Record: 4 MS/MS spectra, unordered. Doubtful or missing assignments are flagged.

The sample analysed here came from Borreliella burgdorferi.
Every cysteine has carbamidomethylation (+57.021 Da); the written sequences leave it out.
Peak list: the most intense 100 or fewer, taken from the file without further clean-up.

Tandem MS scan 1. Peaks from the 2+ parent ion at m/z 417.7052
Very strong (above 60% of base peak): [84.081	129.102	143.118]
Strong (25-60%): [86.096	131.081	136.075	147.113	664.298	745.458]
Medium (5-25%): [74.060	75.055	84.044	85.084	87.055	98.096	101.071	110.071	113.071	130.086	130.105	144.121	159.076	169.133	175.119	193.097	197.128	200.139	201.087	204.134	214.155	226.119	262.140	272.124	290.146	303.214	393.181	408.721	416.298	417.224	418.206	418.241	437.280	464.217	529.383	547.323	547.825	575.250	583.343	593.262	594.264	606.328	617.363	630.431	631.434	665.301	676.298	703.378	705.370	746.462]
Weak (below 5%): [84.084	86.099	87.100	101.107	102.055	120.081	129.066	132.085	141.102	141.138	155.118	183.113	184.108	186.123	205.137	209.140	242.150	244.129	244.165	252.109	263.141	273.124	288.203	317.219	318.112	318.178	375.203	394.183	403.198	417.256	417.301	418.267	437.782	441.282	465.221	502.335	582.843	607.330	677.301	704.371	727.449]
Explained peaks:
m/z 147.113: y1 +K
m/z 393.181: y3 +DM
m/z 464.217: y4 +A
m/z 664.298: y6 +EA
m/z 129.102: y1-H2O
m/z 130.086: y1-NH3
m/z 143.118: a1
m/z 84.044: E-H2O immonium
m/z 84.081: K-NH3 immonium
m/z 101.107: K immonium
m/z 102.055: E immonium
m/z 85.084: K-NH3 immonium M+1
m/z 130.105: y1-H2O M+1
m/z 144.121: a1 M+1
m/z 394.183: y3 M+1
m/z 465.221: y4 M+1
m/z 665.301: y6 M+1
Peptide candidates:
  (ac)-KEAADMK (toss-up, 60%)
  (ac)-KAEADMK (long shot, 20%)
  (ac)-KEAAMDK (long shot, 15%)
Precursor neutral mass: 833.396 Da

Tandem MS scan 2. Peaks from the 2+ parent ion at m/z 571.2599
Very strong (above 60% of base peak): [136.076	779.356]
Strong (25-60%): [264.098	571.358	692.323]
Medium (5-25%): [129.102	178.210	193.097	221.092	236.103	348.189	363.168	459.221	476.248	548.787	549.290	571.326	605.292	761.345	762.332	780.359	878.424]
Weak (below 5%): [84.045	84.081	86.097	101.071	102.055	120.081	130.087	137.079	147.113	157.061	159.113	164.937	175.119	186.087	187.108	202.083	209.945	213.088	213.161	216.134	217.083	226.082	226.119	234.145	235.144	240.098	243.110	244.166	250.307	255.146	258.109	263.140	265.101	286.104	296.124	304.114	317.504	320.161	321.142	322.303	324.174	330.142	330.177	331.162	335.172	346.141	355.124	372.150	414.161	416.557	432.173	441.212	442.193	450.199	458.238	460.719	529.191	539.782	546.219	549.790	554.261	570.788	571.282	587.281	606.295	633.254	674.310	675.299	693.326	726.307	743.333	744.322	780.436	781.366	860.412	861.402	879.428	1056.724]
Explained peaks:
m/z 147.113: y1 +K
m/z 234.145: y2 +S
m/z 348.189: y3 +N
m/z 476.248: y4 +Q
m/z 605.292: y5 +E
m/z 692.323: y6 +S
m/z 779.356: y7 +S
m/z 878.424: y8 +V
m/z 129.102: y1-H2O
m/z 130.087: y1-NH3
m/z 216.134: y2-H2O
m/z 330.177: y3-H2O
m/z 331.162: y3-NH3
m/z 458.238: y4-H2O
m/z 459.221: y4-NH3
m/z 587.281: y5-H2O
m/z 674.310: y6-H2O
m/z 675.299: y6-NH3
m/z 761.345: y7-H2O
m/z 762.332: y7-NH3
m/z 860.412: y8-H2O
m/z 861.402: y8-NH3
m/z 159.113: internal VS-CO
m/z 187.108: internal VS
m/z 202.083: internal NS
m/z 217.083: internal SE
m/z 235.144: internal YV-CO
m/z 240.098: internal EQ-H2O
m/z 243.110: internal QN
m/z 258.109: internal EQ
m/z 263.140: internal YV
m/z 286.104: internal SSE-H2O
m/z 304.114: internal SSE
m/z 330.142: internal QNS
m/z 372.150: internal EQN
m/z 432.173: internal SSEQ
m/z 84.045: E-H2O immonium
m/z 84.081: K-NH3 immonium
m/z 101.071: Q immonium
m/z 102.055: E immonium
m/z 136.076: Y immonium
m/z 137.079: Y immonium M+1
m/z 606.295: y5 M+1
m/z 693.326: y6 M+1
m/z 780.359: y7 M+1
m/z 781.366: y7 M+2
m/z 879.428: y8 M+1
Peptide candidates:
  (ac)-GYVSSEQNSK via the M+1 peak (very likely, 90%)
Mods: acetylation on the N-terminus
Molecular formula: C47H73N13O20
Precursor neutral mass: 1140.505 Da (M+1 peak)

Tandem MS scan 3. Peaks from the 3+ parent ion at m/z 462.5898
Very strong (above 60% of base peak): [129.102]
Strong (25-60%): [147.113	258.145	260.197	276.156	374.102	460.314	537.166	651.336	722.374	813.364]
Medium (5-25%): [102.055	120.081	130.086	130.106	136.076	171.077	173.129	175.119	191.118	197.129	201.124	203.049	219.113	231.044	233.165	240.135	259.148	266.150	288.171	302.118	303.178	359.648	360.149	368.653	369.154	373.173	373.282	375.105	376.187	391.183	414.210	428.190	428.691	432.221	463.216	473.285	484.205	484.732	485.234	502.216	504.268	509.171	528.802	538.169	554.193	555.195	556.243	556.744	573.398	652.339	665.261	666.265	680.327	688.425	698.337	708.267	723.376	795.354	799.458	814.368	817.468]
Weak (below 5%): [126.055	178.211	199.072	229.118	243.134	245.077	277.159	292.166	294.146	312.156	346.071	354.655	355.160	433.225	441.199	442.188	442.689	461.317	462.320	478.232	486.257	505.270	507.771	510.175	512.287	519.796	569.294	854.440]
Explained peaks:
m/z 147.113: y1 +K
m/z 260.197: y2 +I
m/z 373.282: y3 +L
m/z 460.314: y4 +S
m/z 573.398: y5 +I
m/z 688.425: y6 +D
m/z 817.468: y7 +E
m/z 473.285: y8++ +K
m/z 199.072: b2 +(pyro)-ES
m/z 312.156: b3 +L
m/z 441.199: b4 +E
m/z 569.294: b5 +K
m/z 698.337: b6 +E
m/z 813.364: b7 +D
m/z 129.102: y1-H2O
m/z 130.086: y1-NH3
m/z 799.458: y7-H2O
m/z 528.802: y9-H2O++
m/z 294.146: b3-H2O
m/z 680.327: b6-H2O
m/z 795.354: b7-H2O
m/z 171.077: a2
m/z 355.160: internal KED-H2O
m/z 373.173: internal KED
m/z 486.257: internal KEDI
m/z 502.216: internal EKED
m/z 102.055: E immonium
m/z 130.106: y1-H2O M+1
m/z 461.317: y4 M+1
m/z 814.368: b7 M+1
Peptide candidates:
  (pyro)-ESLEKEDISLIK (near certain, 99%)
Mods: cyclisation to pyroglutamate on the N-terminus
Molecular formula: C61H104N14O22
Precursor neutral mass: 1384.748 Da

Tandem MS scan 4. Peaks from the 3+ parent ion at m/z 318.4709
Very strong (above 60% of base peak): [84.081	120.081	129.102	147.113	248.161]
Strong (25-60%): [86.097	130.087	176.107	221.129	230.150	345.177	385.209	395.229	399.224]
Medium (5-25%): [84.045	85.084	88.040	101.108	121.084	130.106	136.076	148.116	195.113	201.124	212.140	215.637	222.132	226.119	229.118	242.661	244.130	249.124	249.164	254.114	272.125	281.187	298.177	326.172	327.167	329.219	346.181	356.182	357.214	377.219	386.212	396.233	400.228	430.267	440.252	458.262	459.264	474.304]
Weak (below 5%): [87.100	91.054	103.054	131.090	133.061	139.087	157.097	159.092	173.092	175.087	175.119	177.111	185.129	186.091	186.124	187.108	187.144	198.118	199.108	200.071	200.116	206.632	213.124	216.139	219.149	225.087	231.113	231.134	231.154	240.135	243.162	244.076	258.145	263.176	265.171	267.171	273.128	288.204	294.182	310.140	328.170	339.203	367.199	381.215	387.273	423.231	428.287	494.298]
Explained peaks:
m/z 244.130: b2 +KN(deam)
m/z 345.177: b3 +T
m/z 173.092: b3++
m/z 458.262: b4 +I
m/z 88.040: y1-H3PO4
m/z 226.119: b2-H2O
m/z 327.167: b3-H2O
m/z 440.252: b4-H2O
m/z 221.129: b4-NH3++
m/z 101.108: a1
m/z 430.267: a4
m/z 84.081: K-NH3 immonium
m/z 86.097: L/I immonium
m/z 120.081: F immonium
m/z 136.076: Y immonium
m/z 85.084: K-NH3 immonium M+1
m/z 87.100: L/I immonium M+1
m/z 121.084: F immonium M+1
m/z 328.170: b3-H2O M+1
m/z 346.181: b3 M+1
m/z 459.264: b4 M+1
Peptide candidates:
  KN(deam)TIFYS(ph) (toss-up, 60%)
  KN(deam)TIFY(ph)S (long shot, 30%)
Precursor neutral mass: 952.391 Da